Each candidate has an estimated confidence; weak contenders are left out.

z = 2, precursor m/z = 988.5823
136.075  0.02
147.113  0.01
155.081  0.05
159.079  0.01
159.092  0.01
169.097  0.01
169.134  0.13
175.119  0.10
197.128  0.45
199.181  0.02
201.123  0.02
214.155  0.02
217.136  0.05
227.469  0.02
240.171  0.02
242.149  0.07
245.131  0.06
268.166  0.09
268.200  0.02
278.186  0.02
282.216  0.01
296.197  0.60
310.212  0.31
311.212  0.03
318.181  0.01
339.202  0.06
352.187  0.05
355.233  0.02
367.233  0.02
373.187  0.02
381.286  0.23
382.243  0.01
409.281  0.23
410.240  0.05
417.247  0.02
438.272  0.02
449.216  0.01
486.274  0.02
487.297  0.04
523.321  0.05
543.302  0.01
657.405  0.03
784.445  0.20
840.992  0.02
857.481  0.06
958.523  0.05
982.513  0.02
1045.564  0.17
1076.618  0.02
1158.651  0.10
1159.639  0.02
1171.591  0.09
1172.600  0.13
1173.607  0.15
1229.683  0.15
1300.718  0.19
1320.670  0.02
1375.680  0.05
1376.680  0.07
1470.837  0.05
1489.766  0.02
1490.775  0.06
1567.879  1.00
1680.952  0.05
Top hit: VPVIPGIAALSTAEAVQLAR
Certainty: 0.99
Modifications: none
Chemical formula: C89H154N24O26
Error: +1.7 ppm
Protein: Dihydrodipicolinate synthase family protein (MXAN_6203, Q1CZ39)
Protein positions: 71-90
Assigned peaks: y1 at 175.12, y4 at 487.30, y6 at 657.41, y8 at 857.48, y9 at 958.52, y10 at 1045.56, y11 at 1158.65, y12 at 1229.68, y13 at 1300.72, y15 at 1470.84, y16 at 1567.88, y16 2+ at 784.45, y17 at 1680.95, y17 2+ at 840.99, b2 at 197.13, b3 at 296.20, b4 at 409.28, b3-H2O at 278.19, a2 at 169.13, a3 at 268.20, a4 at 381.29, int(PG) at 155.08, int(LS) at 201.12, int(QL-CO) at 214.16, int(QL) at 242.15, int(IPG) at 268.17, int(PVI) at 310.21, int(PGIA) at 339.20, int(VIPG) at 367.23, int(PGIAA) at 410.24, int(PGIAAL) at 523.32
Probable co-eluting peptide: LMLQLGFPEALATGDLER, 2+, precursor 987.53. Ions: b2 at 245.13, y3 at 417.25, b4 at 486.27, y11 at 1171.59, y13 at 1375.68

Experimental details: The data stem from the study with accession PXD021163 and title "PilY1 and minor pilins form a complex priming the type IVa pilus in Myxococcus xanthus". The sample is from Myxococcus xanthus DK 1622. Sample conditions: strain: DK1622 derivative. Proteins were subjected to digestion with trypsin. Spectra from Q Exactive.